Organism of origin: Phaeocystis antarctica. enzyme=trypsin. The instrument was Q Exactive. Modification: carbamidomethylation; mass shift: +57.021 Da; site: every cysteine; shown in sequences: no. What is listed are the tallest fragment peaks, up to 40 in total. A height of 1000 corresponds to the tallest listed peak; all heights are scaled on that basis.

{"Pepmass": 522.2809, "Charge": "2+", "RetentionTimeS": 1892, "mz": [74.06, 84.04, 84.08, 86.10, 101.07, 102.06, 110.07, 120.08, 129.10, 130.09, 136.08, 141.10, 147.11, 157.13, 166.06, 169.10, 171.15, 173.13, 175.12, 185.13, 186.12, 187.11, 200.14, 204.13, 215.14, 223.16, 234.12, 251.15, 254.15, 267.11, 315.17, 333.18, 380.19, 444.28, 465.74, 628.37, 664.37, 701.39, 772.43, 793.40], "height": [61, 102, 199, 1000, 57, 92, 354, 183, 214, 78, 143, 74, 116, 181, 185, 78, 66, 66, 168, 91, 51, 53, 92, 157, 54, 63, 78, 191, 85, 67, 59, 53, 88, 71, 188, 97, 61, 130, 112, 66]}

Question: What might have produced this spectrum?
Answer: IHEIAFEGK
Probability correct: 99%

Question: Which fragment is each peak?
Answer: 84.04 (Imm-E-H2O), 84.08 (Imm-K-NH3), 86.10 (Imm-L/I), 102.06 (Imm-E), 110.07 (Imm-H), 120.08 (Imm-F), 129.10 (y1-H2O), 130.09 (y1-NH3), 147.11 (y1), 157.13 (internal IA-CO), 185.13 (internal IA), 186.12 (y2-H2O), 187.11 (y2-NH3), 204.13 (y2), 223.16 (a2), 251.15 (b2), 267.11 (internal HE), 315.17 (y3-H2O), 333.18 (y3), 380.19 (b3), 465.74 (y8 2+), 664.37 (y6), 793.40 (y7)

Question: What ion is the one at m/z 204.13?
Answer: Assignment for m/z 204.13: y2, i.e. the last 2 residues (GK), charge 1+.